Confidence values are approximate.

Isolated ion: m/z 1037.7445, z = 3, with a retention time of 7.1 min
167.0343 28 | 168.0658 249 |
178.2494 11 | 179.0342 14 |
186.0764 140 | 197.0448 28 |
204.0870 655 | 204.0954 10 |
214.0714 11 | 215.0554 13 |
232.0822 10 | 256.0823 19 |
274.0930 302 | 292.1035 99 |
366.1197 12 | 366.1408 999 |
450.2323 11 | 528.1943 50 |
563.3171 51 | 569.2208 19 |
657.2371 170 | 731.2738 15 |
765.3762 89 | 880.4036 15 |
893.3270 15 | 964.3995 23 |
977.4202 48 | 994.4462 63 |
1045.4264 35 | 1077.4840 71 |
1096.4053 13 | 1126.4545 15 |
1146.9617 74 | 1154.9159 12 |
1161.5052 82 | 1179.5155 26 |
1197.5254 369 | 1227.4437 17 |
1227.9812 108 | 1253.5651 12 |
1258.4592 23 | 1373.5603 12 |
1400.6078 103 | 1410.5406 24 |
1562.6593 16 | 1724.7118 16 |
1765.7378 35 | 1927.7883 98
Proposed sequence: none found
Neutral mass: 3110.212 Da

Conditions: The sample was prepared from Homo sapiens. Proteins were cut into peptides with trypsin. Fragmentation was carried out by HCD, with Orbitrap Fusion Lumos as the instrument.